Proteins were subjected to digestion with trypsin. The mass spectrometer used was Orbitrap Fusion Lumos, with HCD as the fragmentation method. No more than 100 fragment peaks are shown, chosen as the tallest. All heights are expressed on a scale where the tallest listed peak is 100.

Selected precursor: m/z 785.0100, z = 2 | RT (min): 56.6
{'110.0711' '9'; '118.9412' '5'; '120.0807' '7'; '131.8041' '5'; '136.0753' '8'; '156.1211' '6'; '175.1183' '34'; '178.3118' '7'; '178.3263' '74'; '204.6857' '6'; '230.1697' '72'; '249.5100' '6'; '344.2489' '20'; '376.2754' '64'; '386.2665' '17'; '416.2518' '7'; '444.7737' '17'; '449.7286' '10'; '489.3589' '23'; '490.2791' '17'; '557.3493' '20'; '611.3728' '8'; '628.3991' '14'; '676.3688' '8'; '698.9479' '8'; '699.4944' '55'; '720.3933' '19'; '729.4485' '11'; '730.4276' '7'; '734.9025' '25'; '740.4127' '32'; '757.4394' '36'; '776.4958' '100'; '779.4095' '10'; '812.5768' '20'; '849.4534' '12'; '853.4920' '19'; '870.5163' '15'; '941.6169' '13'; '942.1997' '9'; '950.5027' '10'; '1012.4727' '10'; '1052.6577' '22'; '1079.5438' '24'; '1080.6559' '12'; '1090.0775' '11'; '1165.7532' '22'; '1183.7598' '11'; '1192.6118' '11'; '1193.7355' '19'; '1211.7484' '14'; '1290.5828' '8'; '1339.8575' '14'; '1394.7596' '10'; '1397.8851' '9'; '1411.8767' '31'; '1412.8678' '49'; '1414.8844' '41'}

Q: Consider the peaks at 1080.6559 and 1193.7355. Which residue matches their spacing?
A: A gap of 113.0796 fits leucine or isoleucine (L/I), residue mass 113.0841.

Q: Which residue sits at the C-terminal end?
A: Lysine, written K.

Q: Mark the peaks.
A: precursor-NH3++ = 776.4958, tag ion = 230.1697, y1 = 376.2754, y4 = 699.4944, b4 = 757.4394, b4-NH3 = 740.4127, y2 = 489.3589, y7-H2O = 1052.6577, y8-H2O = 1165.7532, y5 = 812.5768, b5-NH3 = 853.4920, b8 = 1193.7355, b1 = 386.2665, b5 = 870.5163, b3 = 628.3991, y6 = 941.6169, b7 = 1080.6559, y8 = 1183.7598, b3-NH3 = 611.3728

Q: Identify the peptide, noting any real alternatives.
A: (tmt)-RLEEIPLIK(tmt) [0.99]

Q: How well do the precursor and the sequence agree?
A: theoretical_mz=785.0106; error=-0.8 ppm.